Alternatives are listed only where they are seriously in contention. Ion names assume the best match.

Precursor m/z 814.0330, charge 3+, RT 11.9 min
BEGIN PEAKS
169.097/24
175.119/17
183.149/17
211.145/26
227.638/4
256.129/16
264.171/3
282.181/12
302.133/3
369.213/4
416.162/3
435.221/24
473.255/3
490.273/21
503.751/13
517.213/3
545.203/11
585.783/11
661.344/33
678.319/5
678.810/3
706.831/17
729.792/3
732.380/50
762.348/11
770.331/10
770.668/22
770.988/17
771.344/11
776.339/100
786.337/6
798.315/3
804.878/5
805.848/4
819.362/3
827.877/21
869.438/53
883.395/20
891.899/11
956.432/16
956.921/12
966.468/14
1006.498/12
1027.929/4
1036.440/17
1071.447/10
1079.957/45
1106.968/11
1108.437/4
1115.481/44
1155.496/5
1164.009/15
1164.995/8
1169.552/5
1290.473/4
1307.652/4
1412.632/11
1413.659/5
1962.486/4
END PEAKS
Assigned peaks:
* 776.339 = y21+++
* 869.438 = y8
* 732.380 = y7
* 1079.957 = y19++
* 1115.481 = y20++
* 661.344 = y6
* 211.145 = b2
* 169.097 = internal PA
* 435.221 = y8++
* 490.273 = y4
* 827.877 = y15++
* 883.395 = y16-NH3++
* 175.119 = y1
* 1036.440 = y18++
* 183.149 = a2
* 706.831 = y13++
* 956.432 = y17++
* 256.129 = internal PAS
* 1164.009 = y21++
* 503.751 = y9++
* 1006.498 = y9
* 282.181 = b3
* 762.348 = y14-NH3++
* 1106.968 = y20-NH3++
* 545.203 = internal PASC(+57.02)E
* 891.899 = y16++
* 1412.632 = y13
* 1071.447 = y19-NH3++
* 786.337 = b7
* 678.319 = y12++
* 1169.552 = y10
* 1155.496 = y21-NH3++
* 369.213 = b4
* 1027.929 = y18-NH3++
* 819.362 = y15-NH3++
* 416.162 = internal PASC(+57.02)
* 264.171 = b3-H2O
* 473.255 = y4-NH3
Candidates:
#1 IPASC(+57.02)EQNQGGEYHHAGNPAFR (99%)
Mods: carbamidomethylation on C5
Molecular formula: C103H150N34O34S
Share of listed intensity explained: 82%
Organism: Myxococcus xanthus
Observed mass: 2439.077 Da

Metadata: The sample under study is from Myxococcus xanthus DK 1622. Recorded for this sample: strain: DK1622 derivative. Enzyme: trypsin. The mass spectrometer was Q Exactive.